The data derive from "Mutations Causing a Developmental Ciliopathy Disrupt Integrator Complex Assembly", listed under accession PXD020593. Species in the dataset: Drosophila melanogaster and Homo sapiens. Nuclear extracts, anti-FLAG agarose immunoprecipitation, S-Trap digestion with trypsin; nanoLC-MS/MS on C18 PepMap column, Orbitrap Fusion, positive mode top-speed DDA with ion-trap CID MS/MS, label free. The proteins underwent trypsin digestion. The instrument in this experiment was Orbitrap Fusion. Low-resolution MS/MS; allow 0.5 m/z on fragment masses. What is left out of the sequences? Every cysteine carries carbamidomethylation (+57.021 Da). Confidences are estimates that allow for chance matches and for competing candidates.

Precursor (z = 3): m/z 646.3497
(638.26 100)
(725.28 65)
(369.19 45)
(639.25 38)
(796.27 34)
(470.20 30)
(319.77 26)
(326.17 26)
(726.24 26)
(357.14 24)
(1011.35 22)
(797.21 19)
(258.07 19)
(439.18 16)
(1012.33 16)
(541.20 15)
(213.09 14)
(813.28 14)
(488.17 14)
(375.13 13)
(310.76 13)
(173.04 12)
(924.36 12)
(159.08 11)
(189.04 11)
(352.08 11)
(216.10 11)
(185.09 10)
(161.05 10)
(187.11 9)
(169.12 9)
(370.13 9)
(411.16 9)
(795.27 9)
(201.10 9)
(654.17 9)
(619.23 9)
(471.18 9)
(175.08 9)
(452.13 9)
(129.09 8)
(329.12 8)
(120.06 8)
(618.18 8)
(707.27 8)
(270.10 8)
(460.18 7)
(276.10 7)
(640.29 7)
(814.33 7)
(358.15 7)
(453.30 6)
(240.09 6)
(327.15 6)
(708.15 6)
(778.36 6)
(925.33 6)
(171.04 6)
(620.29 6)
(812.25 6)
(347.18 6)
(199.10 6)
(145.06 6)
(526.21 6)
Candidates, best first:
1. TSSVLPDLLSQASPATPPR: 0.99
Modified residues: none
Formula: C84H141N23O29
Calculated mass: 1936.0266 Da
Error: +0.4 ppm
Matched intensity: 73%
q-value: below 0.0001
Order taken from the database: T1-S2, P6-D7
Peaks accounted for:
(638.26 100) "y6"
(725.28 65) "y7"
(369.19 45) "y3"
(639.25 38) "y6 M+1"
(796.27 34) "y8"
(470.20 30) "y4"
(319.77 26) "y6++"
(326.17 26) "unassigned"
(726.24 26) "y7 M+1"
(357.14 24) "b4-H2O"
(1011.35 22) "y10"
(797.21 19) "y8 M+1"
(258.07 19) "b3-H2O"
(439.18 16) "unassigned"
(1012.33 16) "y10 M+1"
(541.20 15) "y5"
(213.09 14) "unassigned"
(813.28 14) "b8"
(488.17 14) "b5"
(375.13 13) "b4"
(310.76 13) "unassigned"
(173.04 12) "unassigned"
(924.36 12) "y9"
(159.08 11) "unassigned"
(189.04 11) "b2"
(352.08 11) "y3-NH3"
(216.10 11) "unassigned"
(185.09 10) "y3++"
(161.05 10) "a2"
(187.11 9) "unassigned"
(169.12 9) "unassigned"
(370.13 9) "y3 M+1"
(411.16 9) "unassigned"
(795.27 9) "b8-H2O"
(201.10 9) "unassigned"
(654.17 9) "unassigned"
(619.23 9) "y12++"
(471.18 9) "y4 M+1"
(175.08 9) "y1"
(452.13 9) "y4-H2O"
(129.09 8) "unassigned"
(329.12 8) "unassigned"
(120.06 8) "unassigned"
(618.18 8) "unassigned"
(707.27 8) "y7-H2O"
(270.10 8) "unassigned"
(460.18 7) "a5"
(276.10 7) "b3"
(640.29 7) "unassigned"
(814.33 7) "b8 M+1"
(358.15 7) "b4-H2O M+1"
(453.30 6) "unassigned"
(240.09 6) "unassigned"
(327.15 6) "unassigned"
(708.15 6) "unassigned"
(778.36 6) "y8-H2O"
(925.33 6) "y9 M+1"
(171.04 6) "b2-H2O"
(620.29 6) "unassigned"
(812.25 6) "unassigned"
(347.18 6) "a4"
(199.10 6) "unassigned"
(145.06 6) "unassigned"
(526.21 6) "unassigned"